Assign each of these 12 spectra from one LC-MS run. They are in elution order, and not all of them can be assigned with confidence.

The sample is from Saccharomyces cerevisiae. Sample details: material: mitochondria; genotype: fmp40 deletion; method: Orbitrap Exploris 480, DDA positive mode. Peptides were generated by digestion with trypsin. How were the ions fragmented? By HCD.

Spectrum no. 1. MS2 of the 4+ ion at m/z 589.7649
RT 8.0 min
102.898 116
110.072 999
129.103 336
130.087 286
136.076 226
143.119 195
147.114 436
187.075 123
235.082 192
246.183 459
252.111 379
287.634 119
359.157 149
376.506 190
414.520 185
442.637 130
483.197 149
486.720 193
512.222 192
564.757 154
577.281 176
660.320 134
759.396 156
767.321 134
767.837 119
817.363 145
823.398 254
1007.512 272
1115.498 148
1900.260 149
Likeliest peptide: NHGSSPHSSVHNYEVM[+15.9949]SEDVK
Assignment confidence: 90%
Fragment ions:
ion	m/z
imm H	110.072
y2+	246.183
y1+	147.114
b2+	252.111
y1-H2O+	129.103
y1-NH3+	130.087
y7+	823.398
imm Y	136.076
b10-H2O++	486.720
b2-NH3+	235.082
b11+++	376.506
b12+++	414.520
y5+	577.281
y7-CH4SO+	759.396
b5+	483.197
b7++	359.157
y9+	1115.498
y6-CH4SO+	660.320
b14++	767.321
y13-H2O++	767.837

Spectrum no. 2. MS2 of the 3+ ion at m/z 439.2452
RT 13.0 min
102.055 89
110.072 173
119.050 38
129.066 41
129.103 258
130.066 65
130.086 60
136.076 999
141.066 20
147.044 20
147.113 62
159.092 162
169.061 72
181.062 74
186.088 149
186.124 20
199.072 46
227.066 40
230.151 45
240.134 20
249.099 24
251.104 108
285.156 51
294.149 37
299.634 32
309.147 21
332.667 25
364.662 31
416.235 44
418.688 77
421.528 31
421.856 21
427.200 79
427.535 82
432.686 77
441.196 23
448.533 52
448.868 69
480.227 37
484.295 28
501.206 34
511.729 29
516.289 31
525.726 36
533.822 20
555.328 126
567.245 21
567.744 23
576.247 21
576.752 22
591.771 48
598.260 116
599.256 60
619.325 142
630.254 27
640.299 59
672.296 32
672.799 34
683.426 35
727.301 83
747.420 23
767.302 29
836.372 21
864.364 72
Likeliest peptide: GQVANVKPSLM[+15.9949]R
Assignment confidence: 90%
Fragment ions:
ion	m/z
b2+	186.088
y5+	619.325
y5-CH4SO+	555.328
b2-NH3+	169.061
b3+	285.156
y6-CH4SO+	683.426
y9++	516.289
y6+	747.420

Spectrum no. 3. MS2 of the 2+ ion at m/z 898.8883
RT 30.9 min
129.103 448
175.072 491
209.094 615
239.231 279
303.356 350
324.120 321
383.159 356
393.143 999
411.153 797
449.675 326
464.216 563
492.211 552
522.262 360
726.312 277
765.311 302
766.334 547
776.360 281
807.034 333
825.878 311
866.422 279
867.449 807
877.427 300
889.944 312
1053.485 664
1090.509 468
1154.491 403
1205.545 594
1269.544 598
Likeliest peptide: EPDSVDTGMVDEM[+15.9949]VEK
Assignment confidence: 90%
Fragment ions:
ion	m/z
b4-H2O+	411.153
b2-H2O+	209.094
y11+	1269.544
y6+	766.334
y10-CH4SO+	1090.509
y1-H2O+	129.103
y10+	1154.491
y4+	522.262
b3-H2O+	324.120

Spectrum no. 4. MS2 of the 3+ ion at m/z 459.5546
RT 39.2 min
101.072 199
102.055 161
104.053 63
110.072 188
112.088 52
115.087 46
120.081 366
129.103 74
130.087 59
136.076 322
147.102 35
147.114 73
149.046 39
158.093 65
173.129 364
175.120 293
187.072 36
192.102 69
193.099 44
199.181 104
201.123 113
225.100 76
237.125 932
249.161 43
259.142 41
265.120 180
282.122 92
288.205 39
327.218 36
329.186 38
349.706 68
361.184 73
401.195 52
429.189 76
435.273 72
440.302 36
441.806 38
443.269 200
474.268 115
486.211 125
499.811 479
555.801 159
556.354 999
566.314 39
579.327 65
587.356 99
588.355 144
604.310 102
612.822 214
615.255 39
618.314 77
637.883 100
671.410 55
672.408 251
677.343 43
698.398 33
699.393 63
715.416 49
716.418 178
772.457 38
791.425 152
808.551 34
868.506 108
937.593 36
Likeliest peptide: EGYNVTLYDFR
Assignment confidence: 30%
Fragment ions:
ion	m/z
imm F	120.081
imm Y	136.076
y1+	175.120
a1+	102.055
y1-NH3+	158.093
imm R-NH3	112.088
b2+	187.072

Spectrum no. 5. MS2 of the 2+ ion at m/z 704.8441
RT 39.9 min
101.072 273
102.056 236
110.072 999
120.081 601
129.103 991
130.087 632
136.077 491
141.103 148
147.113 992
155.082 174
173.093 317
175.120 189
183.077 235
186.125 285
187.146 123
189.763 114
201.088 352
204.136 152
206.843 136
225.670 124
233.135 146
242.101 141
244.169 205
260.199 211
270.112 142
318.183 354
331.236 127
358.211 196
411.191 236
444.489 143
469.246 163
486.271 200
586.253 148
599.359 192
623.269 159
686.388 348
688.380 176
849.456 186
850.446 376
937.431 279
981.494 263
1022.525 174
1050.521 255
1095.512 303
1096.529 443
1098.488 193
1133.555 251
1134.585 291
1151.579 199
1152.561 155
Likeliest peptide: EAIDMYSIQNPK
Assignment confidence: 99%
Fragment ions:
ion	m/z
y1+	147.113
y1-H2O+	129.103
y1-NH3+	130.087
imm Y	136.077
b2+	201.088
y6+	686.388
a2+	173.093
y9+	1095.512
imm Q	101.072
a1+	102.056
b4-H2O+	411.191
b2-H2O+	183.077
y2+	244.169
y4+	486.271
y3+	358.211
y5+	599.359
y7+	849.456
y4-NH3+	469.246

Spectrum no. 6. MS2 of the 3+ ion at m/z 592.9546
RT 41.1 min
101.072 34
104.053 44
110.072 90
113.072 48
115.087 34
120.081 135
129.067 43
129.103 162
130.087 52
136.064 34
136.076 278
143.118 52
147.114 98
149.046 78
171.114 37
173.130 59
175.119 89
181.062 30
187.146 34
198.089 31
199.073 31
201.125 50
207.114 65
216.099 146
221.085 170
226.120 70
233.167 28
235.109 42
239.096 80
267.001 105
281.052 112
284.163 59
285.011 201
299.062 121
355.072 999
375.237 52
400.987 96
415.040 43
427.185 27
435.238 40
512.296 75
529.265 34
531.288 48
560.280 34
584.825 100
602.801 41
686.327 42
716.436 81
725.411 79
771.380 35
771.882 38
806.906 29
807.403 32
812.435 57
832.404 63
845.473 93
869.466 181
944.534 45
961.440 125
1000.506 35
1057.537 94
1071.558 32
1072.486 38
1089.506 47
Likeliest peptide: TNLDEFGMGSGGVHSIR
Assignment confidence: 99%
Fragment ions:
ion	m/z
y9+	869.466
b2+	216.099
imm F	120.081
y11+	1057.537
imm H	110.072
y1+	175.119
y7+	725.411
y4+	512.296
y8+	812.435
y3+	375.237
imm M	104.053
y12++	602.801
y9++	435.238
y10+	1000.506
y11++	529.265
b2-NH3+	199.073
b2-H2O+	198.089
b4-NH3+	427.185

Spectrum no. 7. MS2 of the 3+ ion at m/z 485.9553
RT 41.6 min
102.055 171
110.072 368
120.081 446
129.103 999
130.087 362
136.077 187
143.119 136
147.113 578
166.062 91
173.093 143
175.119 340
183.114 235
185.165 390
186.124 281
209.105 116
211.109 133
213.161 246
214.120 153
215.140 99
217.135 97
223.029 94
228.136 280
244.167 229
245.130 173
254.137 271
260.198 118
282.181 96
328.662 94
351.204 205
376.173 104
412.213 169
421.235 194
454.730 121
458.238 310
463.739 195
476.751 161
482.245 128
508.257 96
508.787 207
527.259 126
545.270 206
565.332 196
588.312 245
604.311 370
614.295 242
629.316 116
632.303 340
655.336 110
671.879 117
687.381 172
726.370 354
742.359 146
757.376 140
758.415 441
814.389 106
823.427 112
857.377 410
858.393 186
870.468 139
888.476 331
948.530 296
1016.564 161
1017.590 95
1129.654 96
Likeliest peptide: LNVLKEQEELIK
Assignment confidence: 99%
Fragment ions:
ion	m/z
y1-H2O+	129.103
y1+	147.113
y1-NH3+	130.087
y7+	888.476
b2+	228.136
y8++	508.787
y9++	565.332
imm E	102.055
y8+	1016.564
y7-H2O+	870.468
b2-NH3+	211.109
y2+	260.198
y11++	671.879
y9+	1129.654
Further peaks fit a co-eluting peptide: RVSDSSPPFMFGK, charge 3, m/z 485.58; its peaks: y3+ 351.204, b4+ 458.238, y4+ 482.245, b5+ 545.270, y5+ 629.316, b6+ 632.303, y6+ 726.370, y7+ 823.427

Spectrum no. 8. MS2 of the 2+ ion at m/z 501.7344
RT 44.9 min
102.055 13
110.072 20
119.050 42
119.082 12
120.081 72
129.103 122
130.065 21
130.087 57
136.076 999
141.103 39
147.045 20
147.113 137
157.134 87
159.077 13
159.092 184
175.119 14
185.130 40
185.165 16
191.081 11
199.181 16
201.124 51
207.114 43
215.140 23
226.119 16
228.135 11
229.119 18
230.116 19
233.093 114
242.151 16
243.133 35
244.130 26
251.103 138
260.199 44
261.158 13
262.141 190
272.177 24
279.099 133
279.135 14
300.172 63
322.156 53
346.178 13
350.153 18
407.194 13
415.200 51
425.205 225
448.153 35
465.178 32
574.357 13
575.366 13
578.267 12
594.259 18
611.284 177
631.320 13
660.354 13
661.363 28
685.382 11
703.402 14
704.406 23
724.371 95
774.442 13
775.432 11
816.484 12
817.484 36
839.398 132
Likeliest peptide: YDIWYDK
Assignment confidence: 99%
Fragment ions:
ion	m/z
imm Y	136.076
y3+	425.205
y2+	262.141
imm W	159.092
y4+	611.284
a2+	251.103
y1+	147.113
b2+	279.099
y6+	839.398
y1-H2O+	129.103
y5+	724.371
int(IW)	300.172
y1-NH3+	130.087
int(WY-CO)	322.156
int(DIW)	415.200
int(DI-CO)	201.124
int(WYD)	465.178
y2-H2O+	244.130
int(IW-CO)	272.177
int(DI)	229.119
int(WY)	350.153
y4-NH3+	594.259
y3-H2O+	407.194
b4+	578.267

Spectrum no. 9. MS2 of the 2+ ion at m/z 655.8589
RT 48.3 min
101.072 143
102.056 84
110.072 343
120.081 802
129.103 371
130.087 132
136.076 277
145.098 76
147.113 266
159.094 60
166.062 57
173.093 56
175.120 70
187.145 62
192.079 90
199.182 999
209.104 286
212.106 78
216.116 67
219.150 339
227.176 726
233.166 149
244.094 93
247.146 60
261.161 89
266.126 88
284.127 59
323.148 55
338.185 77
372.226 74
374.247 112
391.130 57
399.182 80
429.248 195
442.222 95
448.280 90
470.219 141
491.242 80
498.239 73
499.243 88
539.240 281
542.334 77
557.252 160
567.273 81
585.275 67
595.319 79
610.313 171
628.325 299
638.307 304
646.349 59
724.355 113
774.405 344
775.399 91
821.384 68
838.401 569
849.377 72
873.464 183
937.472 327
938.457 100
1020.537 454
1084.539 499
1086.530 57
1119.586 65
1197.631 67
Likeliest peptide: ILFVNEM[+15.9949]STLK
Assignment confidence: 99%
Fragment ions:
ion	m/z
a2+	199.182
imm F	120.081
b2+	227.176
y7+	838.401
y9+	1084.539
y9-CH4SO+	1020.537
y1-H2O+	129.103
y7-CH4SO+	774.405
int(FV-CO)	219.150
y8+	937.472
y1+	147.113
int(LF-CO)	233.166
y1-NH3+	130.087
y6+	724.355
b3+	374.247
int(NE)	244.094
y4+	448.280
int(LF)	261.161
imm E	102.056
y5+	595.319
y7-NH3+	821.384
y10+	1197.631
int(FV)	247.146
int(NEM[+15.9949])	391.130

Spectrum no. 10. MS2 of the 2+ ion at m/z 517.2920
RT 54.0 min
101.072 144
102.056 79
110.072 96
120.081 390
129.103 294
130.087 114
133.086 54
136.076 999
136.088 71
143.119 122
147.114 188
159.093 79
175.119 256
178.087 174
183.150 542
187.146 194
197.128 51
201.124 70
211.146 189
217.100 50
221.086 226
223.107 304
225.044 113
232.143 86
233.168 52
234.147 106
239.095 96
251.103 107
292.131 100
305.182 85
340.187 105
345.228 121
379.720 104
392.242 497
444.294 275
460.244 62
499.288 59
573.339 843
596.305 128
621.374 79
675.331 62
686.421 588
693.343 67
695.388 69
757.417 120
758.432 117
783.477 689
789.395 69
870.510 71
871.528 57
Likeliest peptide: YSPLEVLGR
Assignment confidence: 99%
Fragment ions:
ion	m/z
imm Y	136.076
y5+	573.339
y7+	783.477
y6+	686.421
int(PL-CO)	183.150
y7++	392.242
a2+	223.107
y4+	444.294
y1+	175.119
int(PL)	211.146
y3+	345.228
b2+	251.103
int(PLE)	340.187
y2+	232.143
imm E	102.056
y8+	870.510

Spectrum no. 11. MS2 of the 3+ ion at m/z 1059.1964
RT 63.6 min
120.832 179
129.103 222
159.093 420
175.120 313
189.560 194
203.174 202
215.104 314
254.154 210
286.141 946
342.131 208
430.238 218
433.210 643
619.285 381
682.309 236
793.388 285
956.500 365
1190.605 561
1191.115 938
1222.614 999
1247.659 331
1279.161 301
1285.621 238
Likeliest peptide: DVAFWLPEDKPDIHQVHENDLM[+15.9949]EIIR
Assignment confidence: 90%
Fragment ions:
ion	m/z
y20++	1222.614
b3+	286.141
y20-CH4SO++ 13C	1191.115
b4+	433.210
y20-CH4SO++	1190.605
imm W	159.093
b5+	619.285
b2+	215.104
y1+	175.120
y21++	1279.161
y10+	1285.621
int(PEDKPD)	682.309
int(PED)	342.131

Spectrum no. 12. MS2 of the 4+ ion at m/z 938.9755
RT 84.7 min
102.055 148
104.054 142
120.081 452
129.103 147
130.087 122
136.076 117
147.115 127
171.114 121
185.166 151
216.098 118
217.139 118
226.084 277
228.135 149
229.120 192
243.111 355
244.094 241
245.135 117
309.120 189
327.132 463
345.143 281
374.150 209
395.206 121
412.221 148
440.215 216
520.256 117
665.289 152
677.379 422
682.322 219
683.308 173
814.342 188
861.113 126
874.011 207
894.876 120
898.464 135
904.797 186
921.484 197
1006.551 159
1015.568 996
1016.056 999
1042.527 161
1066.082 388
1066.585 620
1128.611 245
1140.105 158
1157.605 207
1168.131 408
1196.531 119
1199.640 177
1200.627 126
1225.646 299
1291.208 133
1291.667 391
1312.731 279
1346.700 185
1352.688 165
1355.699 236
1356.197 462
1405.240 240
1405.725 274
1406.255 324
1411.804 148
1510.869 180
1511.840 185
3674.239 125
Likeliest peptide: ENTLNQMLVEMDGFTPADHVVVLAGTNRPDILDK
Assignment confidence: 90%
Fragment ions:
ion	m/z
y19++	1015.568
y20++ 13C	1066.585
b3-H2O+	327.132
y25++ 13C	1356.197
imm F	120.081
y19+++	677.379
y22++	1168.131
y20++	1066.082
int(NQ)	243.111
y23++	1225.646
b3+	345.143
y12+	1312.731
b2-H2O+	226.084
y10+	1128.611
b2+	244.094
y26++	1405.240
y25++	1355.699
b6-H2O+	682.322
b4-H2O+	440.215
int(NQM)	374.150
y16++	874.011
int(VE)	229.120
b7-NH3+	814.342
y25-H2O++	1346.700
y14+	1510.869
y11+	1199.640
b6-NH3+	683.308
y19-H2O++	1006.551
int(LN)	228.135
a1+	102.055
y13+	1411.804
y1-H2O+	129.103
imm M	104.054
y1+	147.115
y24+++	861.113
y1-NH3+	130.087
a2+	216.098
int(ML-CO)	217.139
int(ML)	245.135
int(PADHV)	520.256